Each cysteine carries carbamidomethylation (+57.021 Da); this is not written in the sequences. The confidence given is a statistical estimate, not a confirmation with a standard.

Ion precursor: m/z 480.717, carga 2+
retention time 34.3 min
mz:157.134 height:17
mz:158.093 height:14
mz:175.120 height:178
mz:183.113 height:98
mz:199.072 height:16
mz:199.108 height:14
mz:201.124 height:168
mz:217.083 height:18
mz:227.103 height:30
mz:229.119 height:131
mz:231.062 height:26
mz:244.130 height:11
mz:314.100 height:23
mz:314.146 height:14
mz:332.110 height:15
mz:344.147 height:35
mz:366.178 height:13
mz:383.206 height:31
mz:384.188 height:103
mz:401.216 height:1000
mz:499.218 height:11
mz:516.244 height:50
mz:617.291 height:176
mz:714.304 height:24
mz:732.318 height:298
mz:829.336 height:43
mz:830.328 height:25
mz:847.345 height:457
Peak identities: 175.120 y1, 401.216 y3, 516.244 y4, 617.291 y5, 732.318 y6, 847.345 y7, 229.119 b2, 344.147 b3, 158.093 y1-NH3, 383.206 y3-H2O, 384.188 y3-NH3, 499.218 y4-NH3, 714.304 y6-H2O, 829.336 y7-H2O, 201.124 a2, 199.072 internal DT-H2O, 199.108 internal PE-CO, 217.083 internal DT, 227.103 internal PE, 231.062 internal DD, 314.100 internal DDT-H2O, 332.110 internal DDT
Top candidate: IDDTDPER (confidence 99%)
Calculated monoisotopic mass: 959.4196 Da; Intensity explained: 94%; Backbone bonds with an ion: 6 of 7; From protein: Glutamate--tRNA ligase 1 (gltX1, Q5LWB2); Protein's organism: Ruegeria pomeroyi

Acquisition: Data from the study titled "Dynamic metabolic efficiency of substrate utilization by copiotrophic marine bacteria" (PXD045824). The study's record names Alteromonas macleodii and Ruegeria pomeroyi DSS-3. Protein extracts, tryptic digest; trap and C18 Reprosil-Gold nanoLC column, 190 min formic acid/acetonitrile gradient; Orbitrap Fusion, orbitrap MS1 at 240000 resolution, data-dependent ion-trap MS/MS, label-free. Sample details: strain: DSS-3; material: cells; medium: acetate. Digestion of the proteins employed trypsin. The measurements were made on Orbitrap Fusion.